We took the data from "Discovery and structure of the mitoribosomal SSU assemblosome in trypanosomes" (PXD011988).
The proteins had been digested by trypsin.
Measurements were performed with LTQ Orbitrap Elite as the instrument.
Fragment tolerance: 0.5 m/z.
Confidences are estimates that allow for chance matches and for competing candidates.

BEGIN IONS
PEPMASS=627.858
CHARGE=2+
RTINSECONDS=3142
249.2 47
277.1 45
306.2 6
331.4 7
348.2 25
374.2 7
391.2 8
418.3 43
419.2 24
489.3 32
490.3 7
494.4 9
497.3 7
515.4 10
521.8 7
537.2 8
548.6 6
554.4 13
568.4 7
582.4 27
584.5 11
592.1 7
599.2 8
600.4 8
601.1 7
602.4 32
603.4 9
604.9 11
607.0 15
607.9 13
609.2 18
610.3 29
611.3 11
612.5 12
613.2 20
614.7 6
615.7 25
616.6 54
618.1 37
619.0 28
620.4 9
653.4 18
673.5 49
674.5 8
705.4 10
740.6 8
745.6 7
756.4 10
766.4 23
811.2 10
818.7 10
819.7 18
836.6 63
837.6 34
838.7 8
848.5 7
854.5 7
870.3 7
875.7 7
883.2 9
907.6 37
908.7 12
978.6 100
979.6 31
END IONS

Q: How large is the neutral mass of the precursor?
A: It comes to 1253.701 Da, via (m/z − 1.00728) × 2.

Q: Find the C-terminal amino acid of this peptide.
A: Lysine [K].

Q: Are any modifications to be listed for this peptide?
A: None.

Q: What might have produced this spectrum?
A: YLAAYALASLAK
Match probability: 99%

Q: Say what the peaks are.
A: 331.4 is y3, 418.3 is y4, 489.3 is y5, 602.4 is y6, 673.5 is y7, 836.6 is y8, 907.6 is y9, 978.6 is y10, 277.1 is b2, 348.2 is b3, 419.2 is b4, 582.4 is b5, 653.4 is b6, 766.4 is b7, 584.5 is y6-18, 249.2 is a2, 391.2 is a4, 554.4 is a5, 490.3 is y5 iso1, 603.4 is y6 iso1, 674.5 is y7 iso1, 908.7 is y9 iso1, 979.6 is y10 iso1

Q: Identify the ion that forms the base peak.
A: The peak at m/z 978.6 is assigned to y10, which represents the last 10 residues (AAYALASLAK), charge 1+.

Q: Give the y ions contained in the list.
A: y3, y4, y5, y6, y7, y8, y9 and y10.